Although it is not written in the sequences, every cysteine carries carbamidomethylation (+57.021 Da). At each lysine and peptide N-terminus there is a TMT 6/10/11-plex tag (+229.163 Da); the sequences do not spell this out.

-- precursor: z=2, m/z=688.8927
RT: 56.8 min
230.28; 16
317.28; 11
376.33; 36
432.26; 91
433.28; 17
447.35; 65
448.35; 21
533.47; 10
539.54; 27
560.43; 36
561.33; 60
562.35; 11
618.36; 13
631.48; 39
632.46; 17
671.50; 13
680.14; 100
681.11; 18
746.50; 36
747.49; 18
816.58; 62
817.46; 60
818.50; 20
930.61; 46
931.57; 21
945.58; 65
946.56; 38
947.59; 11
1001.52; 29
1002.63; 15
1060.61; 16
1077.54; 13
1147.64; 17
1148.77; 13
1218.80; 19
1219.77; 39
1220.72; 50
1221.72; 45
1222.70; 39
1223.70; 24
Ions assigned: {"317.28": "b1", "376.33": "y1", "432.26": "b2", "433.28": "b2 iso1", "447.35": "y2", "448.35": "y2 iso1", "533.47": "a3", "560.43": "y3", "561.33": "b3", "562.35": "b3 iso1", "618.36": "b4", "631.48": "y4", "632.46": "y4 iso1", "680.14": "p-H2O^2", "746.50": "b5", "747.49": "b5 iso1", "816.58": "y6", "930.61": "b7", "931.57": "b7 iso1", "945.58": "y7", "946.56": "y7 iso1", "1001.52": "b8", "1002.63": "b8 iso1", "1060.61": "y8"}
Candidates, best first:
1. SDEGQAIAK [0.99]
Modifications: only the fixed ones | Chemical formula: C53[13C]8H103N13[15N]2O20 | Precursor mass error: -0.3 ppm | Intensity explained: 67% | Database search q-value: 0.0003 | Organism: Synechococcus elongatus | Residues whose order the peaks leave open: none

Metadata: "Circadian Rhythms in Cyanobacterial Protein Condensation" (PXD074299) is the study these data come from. Species of origin: Synechococcus elongatus PCC 7942 = FACHB-805. Recorded for this sample: strain: PCC 7942; time: dawn; extract: insoluble pellet fraction. Enzyme: trypsin. The instrument was Orbitrap Fusion Lumos, and the fragmentation method was CID. Expect fragment mass errors of up to 0.5 m/z.